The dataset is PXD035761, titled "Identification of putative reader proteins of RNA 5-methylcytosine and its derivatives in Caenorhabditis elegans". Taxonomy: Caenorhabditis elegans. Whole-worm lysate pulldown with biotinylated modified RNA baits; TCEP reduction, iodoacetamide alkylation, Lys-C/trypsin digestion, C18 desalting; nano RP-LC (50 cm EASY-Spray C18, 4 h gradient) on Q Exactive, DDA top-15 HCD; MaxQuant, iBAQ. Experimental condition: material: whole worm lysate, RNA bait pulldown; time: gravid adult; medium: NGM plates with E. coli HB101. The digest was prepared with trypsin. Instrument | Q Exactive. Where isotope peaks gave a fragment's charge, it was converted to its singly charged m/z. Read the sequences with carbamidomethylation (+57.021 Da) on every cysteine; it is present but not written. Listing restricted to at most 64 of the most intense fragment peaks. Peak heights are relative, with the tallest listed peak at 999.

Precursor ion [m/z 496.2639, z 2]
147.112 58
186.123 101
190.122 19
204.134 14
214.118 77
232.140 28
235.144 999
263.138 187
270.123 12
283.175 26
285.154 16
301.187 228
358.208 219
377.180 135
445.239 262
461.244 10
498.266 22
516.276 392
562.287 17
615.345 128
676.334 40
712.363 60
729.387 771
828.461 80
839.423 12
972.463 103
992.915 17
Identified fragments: 235.144 is a2; 729.387 is y8; 516.276 is y6; 445.239 is y5; 301.187 is y3; 358.208 is y4; 263.138 is b2; 377.180 is b3; 615.345 is y7; 186.123 is y2-H2O; 828.461 is y9; 214.118 is y5-H2O 2+; 712.363 is y8-NH3; 147.112 is y1; 283.175 is y3-H2O; 498.266 is y6-H2O; 285.154 is int(NVA); 204.134 is y2
Ranked matches:
- YVNVASGPGK (prob. 0.99)
Monoisotopic mass: 990.5134 Da | Precursor error: -0.2 ppm | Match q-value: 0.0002 | Species: Caenorhabditis elegans | Stretches of unproven order: none